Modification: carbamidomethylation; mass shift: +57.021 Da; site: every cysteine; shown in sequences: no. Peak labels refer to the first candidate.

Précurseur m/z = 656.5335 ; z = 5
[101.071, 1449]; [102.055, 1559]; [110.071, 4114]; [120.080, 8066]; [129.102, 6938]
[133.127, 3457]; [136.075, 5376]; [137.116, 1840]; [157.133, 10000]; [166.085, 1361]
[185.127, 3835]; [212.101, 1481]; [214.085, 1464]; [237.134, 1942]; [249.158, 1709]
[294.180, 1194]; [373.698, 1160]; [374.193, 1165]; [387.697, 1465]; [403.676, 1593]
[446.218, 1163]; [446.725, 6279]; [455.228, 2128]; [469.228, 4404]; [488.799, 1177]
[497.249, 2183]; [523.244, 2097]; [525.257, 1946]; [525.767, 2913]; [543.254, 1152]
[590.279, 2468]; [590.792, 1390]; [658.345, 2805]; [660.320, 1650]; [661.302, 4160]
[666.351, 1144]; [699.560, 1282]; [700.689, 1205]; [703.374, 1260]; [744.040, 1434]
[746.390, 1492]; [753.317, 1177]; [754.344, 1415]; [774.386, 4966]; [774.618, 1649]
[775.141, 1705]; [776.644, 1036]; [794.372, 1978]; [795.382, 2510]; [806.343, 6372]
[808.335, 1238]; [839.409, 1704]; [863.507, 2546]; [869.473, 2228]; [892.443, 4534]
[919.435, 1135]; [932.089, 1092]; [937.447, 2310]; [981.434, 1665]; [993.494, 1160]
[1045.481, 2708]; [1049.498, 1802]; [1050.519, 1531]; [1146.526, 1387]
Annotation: {"166.085": "y1", "294.180": "y2", "754.344": "y6", "1045.481": "y9", "523.244": "y9^2+", "1146.526": "y10", "794.372": "y14^2+", "700.689": "y19^3+", "185.127": "b2", "661.302": "b6", "774.386": "b7", "387.697": "b7^2+", "937.447": "b8", "469.228": "b8^2+", "1050.519": "b9", "525.767": "b9^2+", "919.435": "b8-18", "660.320": "b12-18^2+", "157.133": "a2", "746.390": "a7", "212.101": "internal-PN", "543.254": "internal-PNMVT", "101.071": "imm. Q", "102.055": "imm. E", "110.071": "imm. H", "120.080": "imm. F", "136.075": "imm. Y"}
Possible peptides:
1. ALSDHHIYLEGTLLKPNMVTPGHACTQKF 90%
PTMs: only the fixed ones
Explained intensity: 49%
Backbone bonds with an ion: 12 of 28
Protein match: Fructose-bisphosphate aldolase A (ALDOA, P04075)
Residues: 216-244
Order not fixed by the main ion series: A1-L2, S3-H6, G11-K15, P16-V19, P21-H23, A24-Q27

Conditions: Origin (species): Homo sapiens. Sample conditions: extract: whole proteome; method: triplex SILAC (light/medium/heavy), basic reversed-phase fractionation, Q Exactive; silac mix: light lenalidomide 1 uM, medium lenalidomide 10 uM, heavy DMSO; fraction: 21. Fragmentation type: HCD.